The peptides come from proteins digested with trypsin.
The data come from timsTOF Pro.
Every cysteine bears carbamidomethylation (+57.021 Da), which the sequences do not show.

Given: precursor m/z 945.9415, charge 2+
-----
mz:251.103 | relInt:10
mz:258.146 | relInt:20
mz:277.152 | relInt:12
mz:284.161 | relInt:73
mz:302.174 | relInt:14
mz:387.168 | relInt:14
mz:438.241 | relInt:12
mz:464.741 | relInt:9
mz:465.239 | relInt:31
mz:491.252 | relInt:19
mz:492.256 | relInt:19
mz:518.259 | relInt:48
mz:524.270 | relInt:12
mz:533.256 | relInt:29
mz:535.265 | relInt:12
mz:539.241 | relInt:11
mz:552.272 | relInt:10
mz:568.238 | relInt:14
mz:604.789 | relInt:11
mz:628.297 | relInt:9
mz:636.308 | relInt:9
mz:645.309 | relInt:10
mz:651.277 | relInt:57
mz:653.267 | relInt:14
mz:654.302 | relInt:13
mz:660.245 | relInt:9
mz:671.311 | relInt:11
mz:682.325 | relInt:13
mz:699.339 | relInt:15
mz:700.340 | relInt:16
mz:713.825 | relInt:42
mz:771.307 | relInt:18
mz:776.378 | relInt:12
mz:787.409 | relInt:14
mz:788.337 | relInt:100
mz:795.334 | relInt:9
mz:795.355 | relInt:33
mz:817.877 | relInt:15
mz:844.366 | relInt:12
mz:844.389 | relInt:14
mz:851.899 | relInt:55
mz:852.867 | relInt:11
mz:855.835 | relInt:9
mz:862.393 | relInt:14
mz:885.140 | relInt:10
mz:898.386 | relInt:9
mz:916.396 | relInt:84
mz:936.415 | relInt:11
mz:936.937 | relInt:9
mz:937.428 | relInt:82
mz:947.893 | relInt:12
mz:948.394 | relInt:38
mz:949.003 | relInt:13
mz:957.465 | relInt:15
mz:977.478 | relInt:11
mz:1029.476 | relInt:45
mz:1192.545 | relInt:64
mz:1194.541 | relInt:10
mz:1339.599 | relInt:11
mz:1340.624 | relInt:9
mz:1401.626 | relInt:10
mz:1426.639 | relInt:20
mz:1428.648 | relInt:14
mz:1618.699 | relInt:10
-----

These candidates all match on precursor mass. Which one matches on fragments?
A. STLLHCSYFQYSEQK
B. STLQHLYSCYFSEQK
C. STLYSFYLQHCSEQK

(C)

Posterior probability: 99%
Explained peaks:
ion	m/z
y4	491.252
y5	651.277
y6	788.337
y7	916.396
y8	1029.476
y9	1192.545
y10	1339.599
y11	1426.639
y11^2	713.825
y12^2	795.355
y13^2	851.899
b3	302.174
b4	465.239
b5	552.272
b6	699.339
b7	862.393
y2-NH3	258.146
y6-NH3	771.307
y7-H2O	898.386
b3-H2O	284.161
b7-H2O	844.389
b8-H2O	957.465
a5	524.270
prec-H2O^2	936.937
prec-NH3^2	937.428
int. YS	251.103
int. LQHC	539.241